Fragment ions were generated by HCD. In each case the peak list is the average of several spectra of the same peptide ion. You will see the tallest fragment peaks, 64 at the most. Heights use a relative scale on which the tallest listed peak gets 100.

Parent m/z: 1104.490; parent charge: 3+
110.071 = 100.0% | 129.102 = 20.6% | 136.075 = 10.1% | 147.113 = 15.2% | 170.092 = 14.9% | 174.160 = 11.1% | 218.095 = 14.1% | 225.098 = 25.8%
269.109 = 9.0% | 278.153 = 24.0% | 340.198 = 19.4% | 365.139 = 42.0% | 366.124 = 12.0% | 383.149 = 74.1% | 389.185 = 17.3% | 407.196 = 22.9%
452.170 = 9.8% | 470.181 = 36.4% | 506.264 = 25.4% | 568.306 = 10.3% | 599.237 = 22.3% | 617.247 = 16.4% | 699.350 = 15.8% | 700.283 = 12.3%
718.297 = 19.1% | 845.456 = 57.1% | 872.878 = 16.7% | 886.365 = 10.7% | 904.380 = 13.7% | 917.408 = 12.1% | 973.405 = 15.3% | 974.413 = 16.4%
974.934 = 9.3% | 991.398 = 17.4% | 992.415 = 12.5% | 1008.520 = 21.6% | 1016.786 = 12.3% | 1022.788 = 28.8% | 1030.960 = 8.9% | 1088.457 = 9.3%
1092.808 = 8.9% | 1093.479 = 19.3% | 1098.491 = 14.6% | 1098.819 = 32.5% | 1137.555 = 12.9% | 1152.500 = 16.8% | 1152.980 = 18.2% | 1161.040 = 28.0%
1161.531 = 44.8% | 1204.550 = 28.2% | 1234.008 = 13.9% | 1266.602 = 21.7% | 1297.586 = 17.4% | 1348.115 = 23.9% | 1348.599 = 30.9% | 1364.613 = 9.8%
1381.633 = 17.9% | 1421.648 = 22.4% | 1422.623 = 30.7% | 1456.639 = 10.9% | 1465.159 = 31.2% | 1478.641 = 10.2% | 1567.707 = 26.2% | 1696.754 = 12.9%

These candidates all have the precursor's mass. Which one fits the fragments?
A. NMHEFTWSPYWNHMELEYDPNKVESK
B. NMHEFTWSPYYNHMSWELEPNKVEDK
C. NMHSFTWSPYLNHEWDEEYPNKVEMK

The answer is NMHSFTWSPYLNHEWDEEYPNKVEMK, option C. Matches among the b and y ions: 3 for A, 4 for B and 30 for C.

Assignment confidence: 99%
Interpreted peaks: imm. H (110.071); b3 (383.149); y7 (845.456); y18++ 13C (1161.531); b3-H2O (365.139); b4 (470.181); parent-NH3+++ (1098.819); y23++ (1465.159); y21++ 13C (1348.599); y24+++ (1022.788); y19++ (1204.550); y18++ (1161.040); y12 (1567.707); internal HS (225.098); y4 (506.264); y2 (278.153); y21++ (1348.115); y3 (407.196); y22++ (1421.648); b5-H2O (599.237); y10 (1266.602); y8 (1008.520); y1-H2O (129.102); internal PNK (340.198); b6 (718.297); y11 (1381.633); y20++ (1297.586); b8 (991.398); y3-H2O (389.185); b14++ (872.878); b8-H2O 13C (974.413); b5 (617.247); internal PNKVEM (699.350); b8-H2O (973.405); y1 (147.113); parent-H2O+++ (1098.491); a2 (218.095); b19++ (1234.008); b7 (904.380); y13 (1696.754); y9 (1137.555); b8 13C (992.415); b6-H2O (700.283); y14++ (917.408); b3-NH3 (366.124); y23-NH3++ (1456.639); b7-H2O (886.365); internal PNKVE (568.306); b12 (1478.641); imm. Y (136.075); b4-H2O (452.170); b11 (1364.613); b9 (1088.457); internal MH (269.109); y16++ (1030.960)